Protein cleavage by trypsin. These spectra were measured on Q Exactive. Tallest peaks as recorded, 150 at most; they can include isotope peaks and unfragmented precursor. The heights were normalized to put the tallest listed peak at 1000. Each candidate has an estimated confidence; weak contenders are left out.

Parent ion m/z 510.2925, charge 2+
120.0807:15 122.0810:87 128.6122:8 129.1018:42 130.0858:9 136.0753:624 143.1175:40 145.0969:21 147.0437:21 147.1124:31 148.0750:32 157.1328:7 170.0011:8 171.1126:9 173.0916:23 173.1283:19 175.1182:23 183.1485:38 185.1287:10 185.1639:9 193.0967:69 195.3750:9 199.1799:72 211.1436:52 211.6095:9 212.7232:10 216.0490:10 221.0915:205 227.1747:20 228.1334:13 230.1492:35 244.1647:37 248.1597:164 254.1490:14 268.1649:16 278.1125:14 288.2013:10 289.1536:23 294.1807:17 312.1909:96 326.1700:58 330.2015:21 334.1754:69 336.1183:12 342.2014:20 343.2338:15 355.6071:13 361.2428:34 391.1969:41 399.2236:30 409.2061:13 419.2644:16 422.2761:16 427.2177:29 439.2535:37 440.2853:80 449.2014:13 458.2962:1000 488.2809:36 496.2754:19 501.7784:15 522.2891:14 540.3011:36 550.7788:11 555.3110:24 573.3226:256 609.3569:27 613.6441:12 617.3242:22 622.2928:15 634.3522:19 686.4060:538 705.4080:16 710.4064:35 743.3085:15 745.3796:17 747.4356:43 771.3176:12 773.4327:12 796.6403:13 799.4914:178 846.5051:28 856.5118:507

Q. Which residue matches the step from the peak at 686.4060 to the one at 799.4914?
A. The step is 113.0854; leucine or isoleucine (L/I) has residue mass 113.0841 and matches it.

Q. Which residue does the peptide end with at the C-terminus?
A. K, that is, lysine.

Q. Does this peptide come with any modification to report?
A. Nope.

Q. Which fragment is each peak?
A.
| m/z | ion |
|---|---|
| 458.30 | y4 |
| 136.08 | immonium Y |
| 686.41 | y6 |
| 856.51 | y8 |
| 573.32 | y5 |
| 221.09 | b2 |
| 799.49 | y7 |
| 248.16 | y2 |
| 312.19 | internal PLT |
| 440.29 | y4-H2O |
| 199.18 | internal II-CO |
| 334.18 | b3 |
| 193.10 | a2 |
| 326.17 | internal IDP |
| 211.14 | internal PL |
| 129.10 | y1-H2O |
| 143.12 | internal GI-CO |
| 183.15 | internal PL-CO |
| 439.25 | internal IIDP |
| 230.15 | y2-H2O |
| 361.24 | y3 |
| 147.11 | y1 |
| 399.22 | internal GIID |
| 427.22 | internal DPLT |
| 555.31 | y5-H2O |
| 342.20 | internal IID |
| 227.17 | internal II |
| 294.18 | internal PLT-H2O |
| 501.78 | precursor-NH3(2+) |
| 343.23 | y3-H2O |
| 130.09 | y1-NH3 |
| 171.11 | internal GI |

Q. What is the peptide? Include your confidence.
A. YGIIDPLTK
Assignment confidence: very high, 99%
Other possibilities: none close

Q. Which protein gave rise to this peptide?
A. UTP--glucose-1-phosphate uridylyltransferase (gtaB, Q99RD4), residues 170 to 178.

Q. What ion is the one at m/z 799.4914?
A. The ion at m/z 799.4914 is y7, corresponding to the last 7 residues (IIDPLTK), charge 1+.

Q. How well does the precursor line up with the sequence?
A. That is an error of +0.5 ppm, since the calculated m/z is 510.2922.